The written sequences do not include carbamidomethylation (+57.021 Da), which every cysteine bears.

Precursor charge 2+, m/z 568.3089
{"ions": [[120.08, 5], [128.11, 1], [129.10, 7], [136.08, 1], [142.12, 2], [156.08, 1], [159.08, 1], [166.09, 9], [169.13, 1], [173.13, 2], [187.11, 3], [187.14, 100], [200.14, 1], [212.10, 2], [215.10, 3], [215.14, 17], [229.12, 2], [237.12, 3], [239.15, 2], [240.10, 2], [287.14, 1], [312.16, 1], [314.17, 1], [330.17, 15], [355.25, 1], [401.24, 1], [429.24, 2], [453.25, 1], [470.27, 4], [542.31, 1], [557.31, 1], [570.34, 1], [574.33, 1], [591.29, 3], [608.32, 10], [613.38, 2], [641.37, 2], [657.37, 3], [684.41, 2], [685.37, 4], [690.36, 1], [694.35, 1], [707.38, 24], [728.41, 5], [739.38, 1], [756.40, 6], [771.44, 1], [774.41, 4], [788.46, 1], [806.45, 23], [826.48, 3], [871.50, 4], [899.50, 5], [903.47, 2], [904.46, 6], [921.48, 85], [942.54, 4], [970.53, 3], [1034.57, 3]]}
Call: TLDVVRSQAF, near certain
Formula: C50H82N14O16 | Theoretical neutral mass: 1134.6033 Da | Explained intensity: 85% | Cleavages seen: 9 of 9 | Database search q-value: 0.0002 | Protein: Malate dehydrogenase, mitochondrial (mdh-2, O02640) | Organism: Caenorhabditis elegans | Precursor neutral mass: 1134.603 Da
Annotation: F immonium at 120.08, y1 at 166.09, int DV-CO at 187.11, a2 at 187.14, int DV at 215.10, b2 at 215.14, int LD at 229.12, y2 at 237.12, int SQA at 287.14, b3-H2O at 312.16, int DVV at 314.17, b3 at 330.17, int VVR at 355.25, a4 at 401.24, b4 at 429.24, int DVVR at 470.27, y5-NH3 at 591.29, y5 at 608.32, b6 at 684.41, y6-NH3 at 690.36, y6 at 707.38, b7 at 771.44, y7 at 806.45, a8 at 871.50, b8 at 899.50, y8-H2O at 903.47, y8-NH3 at 904.46, y8 at 921.48, a9 at 942.54, b9 at 970.53, y9 at 1034.57

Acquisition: The sample under study is from Caenorhabditis elegans. Sample details: strain: syp-4::ha(ie29); gfp::cosa-1(meIs8); genotype: HA-tagged SYP-4, GFP-tagged COSA-1; material: meiotic nuclei from germline; time: young adult (48 hours after L1); medium: peptone-enriched nematode growth medium with E. coli OP50; treatment: bait: anti-HA antibody (SYP-4::HA); extract: anti-HA immunoprecipitation, in-gel digestion. Cleaved with chymotrypsin.